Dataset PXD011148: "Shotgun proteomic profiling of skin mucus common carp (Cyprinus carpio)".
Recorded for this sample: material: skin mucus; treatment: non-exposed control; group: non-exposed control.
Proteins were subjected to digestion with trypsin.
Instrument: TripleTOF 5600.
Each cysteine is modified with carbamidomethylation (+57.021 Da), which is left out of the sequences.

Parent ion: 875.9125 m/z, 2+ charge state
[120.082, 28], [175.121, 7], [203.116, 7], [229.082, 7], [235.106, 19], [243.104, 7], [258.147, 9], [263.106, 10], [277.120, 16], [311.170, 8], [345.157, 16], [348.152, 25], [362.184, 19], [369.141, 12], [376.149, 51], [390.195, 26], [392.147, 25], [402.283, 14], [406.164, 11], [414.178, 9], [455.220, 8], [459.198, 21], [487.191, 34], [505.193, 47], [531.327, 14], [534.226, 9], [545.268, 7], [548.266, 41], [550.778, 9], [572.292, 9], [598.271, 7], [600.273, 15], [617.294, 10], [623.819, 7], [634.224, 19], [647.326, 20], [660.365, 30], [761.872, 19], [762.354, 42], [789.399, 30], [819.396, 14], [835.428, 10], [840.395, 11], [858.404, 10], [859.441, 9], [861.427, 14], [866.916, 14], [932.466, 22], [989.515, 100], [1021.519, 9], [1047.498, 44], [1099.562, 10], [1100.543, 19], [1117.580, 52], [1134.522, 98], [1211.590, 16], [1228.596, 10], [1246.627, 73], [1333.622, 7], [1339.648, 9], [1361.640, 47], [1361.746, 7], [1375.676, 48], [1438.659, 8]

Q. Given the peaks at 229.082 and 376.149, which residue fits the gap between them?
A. For a gap of 147.067, the match is phenylalanine (F), with residue mass 147.068.

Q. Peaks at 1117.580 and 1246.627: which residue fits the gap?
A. Delta = 129.047; match: glutamate (E) (residue mass 129.043).

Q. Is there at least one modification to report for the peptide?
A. Yes: acetylation on the N-terminus.

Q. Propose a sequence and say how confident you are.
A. [Acetyl]-ADFEEQLSEEEKVR
Posterior probability: 99%

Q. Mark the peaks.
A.
mz,ion
175.121,y1
402.283,y3
531.327,y4
660.365,y5
789.399,y6
989.515,y8
1117.580,y9
1246.627,y10
623.819,y10^2
1375.676,y11
761.872,y12^2
819.396,y13^2
229.082,b2
376.149,b3
505.193,b4
634.224,b5
1099.562,y9-H2O
1100.543,y9-NH3
550.778,y9-NH3^2
1228.596,y10-H2O
487.191,b4-H2O
348.152,a3
866.916,p-H2O^2
277.120,int. FE
392.147,int. DFE
406.164,int. FEE
120.082,immonium F

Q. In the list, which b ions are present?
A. b2, b3, b4 and b5.